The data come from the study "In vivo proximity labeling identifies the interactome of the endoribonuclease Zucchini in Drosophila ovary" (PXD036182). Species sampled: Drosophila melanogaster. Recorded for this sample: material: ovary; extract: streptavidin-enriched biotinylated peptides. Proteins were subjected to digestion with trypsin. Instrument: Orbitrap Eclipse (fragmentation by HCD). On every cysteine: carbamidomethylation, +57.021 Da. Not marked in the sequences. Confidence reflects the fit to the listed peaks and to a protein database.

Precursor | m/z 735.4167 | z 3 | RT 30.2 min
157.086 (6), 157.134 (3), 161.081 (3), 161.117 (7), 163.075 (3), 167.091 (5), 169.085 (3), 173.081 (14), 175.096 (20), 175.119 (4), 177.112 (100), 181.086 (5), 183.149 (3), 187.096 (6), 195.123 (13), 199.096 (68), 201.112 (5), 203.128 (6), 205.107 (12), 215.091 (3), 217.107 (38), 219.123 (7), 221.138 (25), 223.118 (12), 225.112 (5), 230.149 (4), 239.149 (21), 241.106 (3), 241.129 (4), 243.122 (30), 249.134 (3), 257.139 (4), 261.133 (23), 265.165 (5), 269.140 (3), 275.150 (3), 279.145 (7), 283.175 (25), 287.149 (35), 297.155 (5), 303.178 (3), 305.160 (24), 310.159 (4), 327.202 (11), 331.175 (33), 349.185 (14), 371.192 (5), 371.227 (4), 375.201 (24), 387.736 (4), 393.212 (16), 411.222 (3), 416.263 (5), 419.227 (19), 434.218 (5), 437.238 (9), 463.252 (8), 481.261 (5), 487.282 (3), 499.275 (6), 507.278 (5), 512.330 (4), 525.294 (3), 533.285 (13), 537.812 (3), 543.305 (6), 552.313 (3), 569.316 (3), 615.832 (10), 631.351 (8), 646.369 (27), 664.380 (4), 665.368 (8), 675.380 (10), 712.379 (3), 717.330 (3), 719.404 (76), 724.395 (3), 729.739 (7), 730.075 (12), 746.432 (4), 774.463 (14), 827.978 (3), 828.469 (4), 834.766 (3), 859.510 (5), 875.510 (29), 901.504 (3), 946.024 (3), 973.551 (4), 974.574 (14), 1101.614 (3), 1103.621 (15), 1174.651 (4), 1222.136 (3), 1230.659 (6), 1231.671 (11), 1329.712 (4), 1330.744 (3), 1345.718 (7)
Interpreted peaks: 875.510 y7, 646.369 y5, 1103.621 y9, 974.574 y8, 774.463 y6, 533.285 y4, 730.075 precursor-NH3+++ isotope, 1231.671 y11, 615.832 b11++, 665.368 b12++, 729.739 precursor-NH3+++, 1345.718 y12, 543.305 y9-H2O++, 1230.659 b11, 434.218 y3, 859.510 b7, 507.278 b9-NH3++, 973.551 b8, 512.330 b4, 1329.712 b12, 746.432 b6, 387.736 y6++, 1174.651 y10, 175.119 y1, 303.178 y2, 552.313 y9++, 827.978 b15-NH3++, 1101.614 b10, 487.282 b8++
Leading candidate: NRLKYALNGAEVTKIVMQR
Confidence: 99%
Mods: none
Source protein: Small ribosomal subunit protein eS4 (RpS4, P41042)
Position in protein: 50-68
Neutral mass: 2203.228 Da